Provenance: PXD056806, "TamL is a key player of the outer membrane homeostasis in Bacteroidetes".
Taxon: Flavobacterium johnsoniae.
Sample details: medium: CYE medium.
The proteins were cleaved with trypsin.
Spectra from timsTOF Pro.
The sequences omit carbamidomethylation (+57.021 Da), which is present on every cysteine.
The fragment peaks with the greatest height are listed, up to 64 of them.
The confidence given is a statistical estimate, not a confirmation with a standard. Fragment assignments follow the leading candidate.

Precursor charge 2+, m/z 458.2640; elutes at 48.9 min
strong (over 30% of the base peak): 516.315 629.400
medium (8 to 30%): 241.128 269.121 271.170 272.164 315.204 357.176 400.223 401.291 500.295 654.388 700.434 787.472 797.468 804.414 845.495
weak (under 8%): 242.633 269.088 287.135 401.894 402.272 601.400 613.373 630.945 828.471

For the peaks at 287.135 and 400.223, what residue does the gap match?
Difference 113.088, in line with leucine or isoleucine (L/I) (residue mass 113.084).

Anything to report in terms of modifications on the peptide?
Affirmative: deamidation on N6.

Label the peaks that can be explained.
m/z 401.291: y3 +LLR
m/z 516.315: y4 +N[Deamidated]
m/z 629.400: y5 +L
m/z 315.204: y5 2+
m/z 700.434: y6 +A
m/z 787.472: y7 +S
m/z 287.135: b4
m/z 400.223: b5 +L
m/z 269.121: b4-H2O
m/z 272.164: internal-SAL

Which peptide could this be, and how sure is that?
AGSALN[Deamidated]LLR
Posterior probability: 95%

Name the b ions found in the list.
b4 and b5.

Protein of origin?
L-glutamate gamma-semialdehyde dehydrogenase (BKM63_09760, A0A1J7CK39), residues 510 to 518 (other genes whose proteins hold it: 1).